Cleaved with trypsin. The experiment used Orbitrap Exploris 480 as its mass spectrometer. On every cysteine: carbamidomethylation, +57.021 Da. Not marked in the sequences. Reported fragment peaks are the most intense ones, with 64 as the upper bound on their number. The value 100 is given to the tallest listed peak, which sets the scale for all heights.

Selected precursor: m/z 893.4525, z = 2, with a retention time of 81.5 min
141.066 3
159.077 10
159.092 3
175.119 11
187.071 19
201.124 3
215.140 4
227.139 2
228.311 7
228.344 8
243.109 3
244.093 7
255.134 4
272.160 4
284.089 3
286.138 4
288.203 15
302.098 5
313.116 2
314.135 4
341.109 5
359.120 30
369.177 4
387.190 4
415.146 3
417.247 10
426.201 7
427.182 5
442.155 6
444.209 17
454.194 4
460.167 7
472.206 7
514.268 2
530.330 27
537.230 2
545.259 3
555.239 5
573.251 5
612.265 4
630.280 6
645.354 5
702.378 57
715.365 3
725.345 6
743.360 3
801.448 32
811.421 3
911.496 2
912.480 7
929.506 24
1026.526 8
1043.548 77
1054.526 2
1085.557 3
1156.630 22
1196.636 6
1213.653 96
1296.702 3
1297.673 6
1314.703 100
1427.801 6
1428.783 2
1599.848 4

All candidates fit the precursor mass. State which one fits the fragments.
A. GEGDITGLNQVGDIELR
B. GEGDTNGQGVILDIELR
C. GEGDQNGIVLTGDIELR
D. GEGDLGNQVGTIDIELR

It is A, GEGDITGLNQVGDIELR.

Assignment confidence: almost certain
Ions assigned: 159.077 [a(2)] | 175.119 [y(1)] | 187.071 [b(2)] | 215.140 [int(IT)] | 243.109 [int(NQ)] | 244.093 [b(3)] | 272.160 [int(ITG)] | 284.089 [int(EGD-H2O)] | 286.138 [int(GDI)] | 288.203 [y(2)] | 302.098 [int(EGD)] | 341.109 [b(4)-H2O] | 359.120 [b(4)] | 387.190 [int(GDIT)] | 417.247 [y(3)] | 444.209 [a(5)] | 454.194 [b(5)-H2O] | 472.206 [b(5)] | 530.330 [y(4)] | 545.259 [a(6)] | 555.239 [b(6)-H2O] | 573.251 [b(6)] | 612.265 [b(7)-H2O] | 630.280 [b(7)] | 645.354 [y(5)] | 702.378 [y(6)] | 715.365 [a(8)] | 725.345 [b(8)-H2O] | 743.360 [b(8)] | 801.448 [y(7)] | 911.496 [y(8)-H2O] | 912.480 [y(8)-NH3] | 929.506 [y(8)] | 1026.526 [y(9)-NH3] | 1043.548 [y(9)] | 1156.630 [y(10)] | 1196.636 [y(11)-NH3] | 1213.653 [y(11)] | 1296.702 [y(12)-H2O] | 1297.673 [y(12)-NH3] | 1314.703 [y(12)] | 1599.848 [y(15)]